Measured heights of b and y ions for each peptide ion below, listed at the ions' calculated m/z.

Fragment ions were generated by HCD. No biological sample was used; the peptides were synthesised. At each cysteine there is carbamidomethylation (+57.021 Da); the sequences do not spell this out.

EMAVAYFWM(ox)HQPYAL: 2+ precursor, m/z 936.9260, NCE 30
132.102:3 = y1
203.139:7 = y2
261.090:63 = b2
332.127:100 = b3
366.202:4 = y3
431.196:24 = b4
463.255:20 = y4
502.233:15 = b5
591.314:7 = y5
665.296:6 = b6
705.802:5 = b11^2
728.373:20 = y6
754.328:4 = b12^2
812.365:3 = b7
875.408:9 = y7
1061.487:13 = y8
1208.556:13 = y9
1282.538:3 = b10
1371.619:13 = y10
1410.597:10 = b11
1442.656:15 = y11
1612.762:2 = y13

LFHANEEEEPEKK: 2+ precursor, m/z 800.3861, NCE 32
147.113:8 = y1
261.160:2 = b2
275.208:25 = y2
398.219:54 = b3
404.250:2 = y3
469.256:14 = b4
501.303:51 = y4
550.238:1 = b9^2
583.299:7 = b5
601.780:2 = y10^2
630.346:8 = y5
670.310:100 = y11^2
712.341:7 = b6
727.333:1 = b12^2
743.844:19 = y12^2
759.388:7 = y6
841.384:6 = b7
888.431:7 = y7
970.427:13 = b8
1017.474:9 = y8
1099.469:25 = b9
1131.516:36 = y9
1196.522:2 = b10
1202.554:54 = y10
1325.564:10 = b11
1339.612:14 = y11
1453.659:2 = b12

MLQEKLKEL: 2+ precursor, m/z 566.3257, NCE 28
132.102:14 = y1
245.132:69 = b2
261.145:16 = y2
373.190:28 = b3
389.239:19 = y3
436.257:16 = b7^2
444.263:40 = y7^2
500.778:100 = b8^2
502.233:22 = b4
502.324:12 = y4
630.328:9 = b5
630.419:28 = y5
743.412:44 = b6
759.461:52 = y6
871.507:47 = b7
887.520:89 = y7
1000.604:30 = y8

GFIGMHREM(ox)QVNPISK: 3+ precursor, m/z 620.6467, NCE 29
147.113:32 = y1
205.097:22 = b2
234.145:30 = y2
318.181:6 = b3
375.203:6 = b4
444.282:14 = y4
531.268:8 = y9^2
538.244:6 = b9^2
602.273:16 = b10^2
609.319:14 = y10^2
651.808:10 = b11^2
677.848:30 = y11^2
708.829:52 = b12^2
743.369:22 = y12^2
757.356:18 = b13^2
771.879:100 = y13^2
813.898:8 = b14^2
828.421:38 = y14^2
857.414:6 = b15^2

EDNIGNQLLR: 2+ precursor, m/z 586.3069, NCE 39
175.119:25 = y1
245.077:15 = b2
288.203:12 = y2
359.120:10 = b3
401.287:8 = y3
529.346:7 = y4
643.389:14 = y5
700.410:100 = y6
813.494:13 = y7
927.537:8 = y8
1042.564:1 = y9

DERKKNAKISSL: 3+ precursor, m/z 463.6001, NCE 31
132.102:76 = y1
219.134:39 = y2
306.166:7 = y3
329.188:47 = b5^2
386.209:9 = b6^2
401.178:5 = b3
419.250:21 = y4
421.728:9 = b7^2
430.764:9 = y8^2
485.775:27 = b8^2
529.273:24 = b4
542.317:42 = b9^2
547.345:7 = y5
572.862:8 = y10^2
585.833:63 = b10^2
618.382:13 = y6
629.349:100 = b11^2
657.368:9 = b5
732.425:19 = y7
842.448:4 = b7

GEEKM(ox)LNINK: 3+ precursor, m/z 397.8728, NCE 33
147.113:53 = y1
187.071:59 = b2
261.156:100 = y2
296.126:6 = b5^2
316.114:7 = b3
374.240:36 = y3
438.752:12 = y7^2
444.209:20 = b4
488.283:34 = y4
503.273:5 = y8^2
591.244:19 = b5
601.367:21 = y5
704.328:7 = b6
748.402:18 = y6

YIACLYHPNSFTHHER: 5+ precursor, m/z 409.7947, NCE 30
175.119:23 = y1
221.114:14 = y3^2
277.155:73 = b2
289.643:26 = y4^2
304.162:17 = y2
340.167:20 = y5^2
348.192:34 = b3
375.513:3 = y9^3
413.701:7 = y6^2
421.199:24 = y10^3
441.220:55 = y3
457.217:12 = y7^2
475.553:9 = y11^3
508.222:11 = b4
514.239:15 = y8^2
562.765:100 = y9^2
578.279:30 = y4
631.295:3 = y10^2
679.327:29 = y5
826.395:10 = y6
913.427:23 = y7
1027.470:16 = y8
1124.523:6 = y9

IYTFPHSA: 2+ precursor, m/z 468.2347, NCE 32
277.155:18 = b2
314.146:30 = y3
411.199:100 = y4
558.267:44 = y5
659.315:34 = y6
822.378:23 = y7